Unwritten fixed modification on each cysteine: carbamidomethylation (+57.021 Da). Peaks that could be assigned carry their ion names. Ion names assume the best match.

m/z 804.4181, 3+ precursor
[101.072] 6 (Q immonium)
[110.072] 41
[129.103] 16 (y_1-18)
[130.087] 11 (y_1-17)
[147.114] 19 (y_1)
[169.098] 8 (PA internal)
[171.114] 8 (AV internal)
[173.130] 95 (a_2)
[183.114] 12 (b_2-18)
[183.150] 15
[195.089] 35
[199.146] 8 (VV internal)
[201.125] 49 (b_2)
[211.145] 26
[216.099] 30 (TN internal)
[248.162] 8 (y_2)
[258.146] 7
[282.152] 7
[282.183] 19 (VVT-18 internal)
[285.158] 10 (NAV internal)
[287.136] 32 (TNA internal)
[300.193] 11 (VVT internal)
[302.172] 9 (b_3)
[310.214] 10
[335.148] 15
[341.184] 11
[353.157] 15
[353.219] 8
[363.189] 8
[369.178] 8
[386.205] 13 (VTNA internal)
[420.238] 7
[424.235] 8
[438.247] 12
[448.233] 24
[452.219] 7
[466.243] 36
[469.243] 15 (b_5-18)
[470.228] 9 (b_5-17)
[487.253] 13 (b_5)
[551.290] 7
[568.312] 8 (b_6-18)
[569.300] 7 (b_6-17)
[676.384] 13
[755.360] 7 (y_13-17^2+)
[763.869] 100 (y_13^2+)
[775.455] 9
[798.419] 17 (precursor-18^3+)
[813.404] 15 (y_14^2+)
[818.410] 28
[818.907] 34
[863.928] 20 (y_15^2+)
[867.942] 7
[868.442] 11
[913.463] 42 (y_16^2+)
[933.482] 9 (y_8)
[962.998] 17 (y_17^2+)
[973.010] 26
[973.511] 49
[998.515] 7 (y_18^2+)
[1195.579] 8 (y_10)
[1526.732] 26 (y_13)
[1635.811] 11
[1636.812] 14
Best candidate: TVTNAVVTVPAYFN[+0.9840]DSQRQATK
Est. probability: 95%
Calculated mass: 2410.2129 Da
Intensity explained: 57%
Cleavages seen: 12 of 21
Measured neutral mass: 2410.232 Da

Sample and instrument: The sample material stems from Homo sapiens. Sample details: method: Q Exactive, LC-MS/MS. For digestion, trypsin was used. Fragmentation by HCD.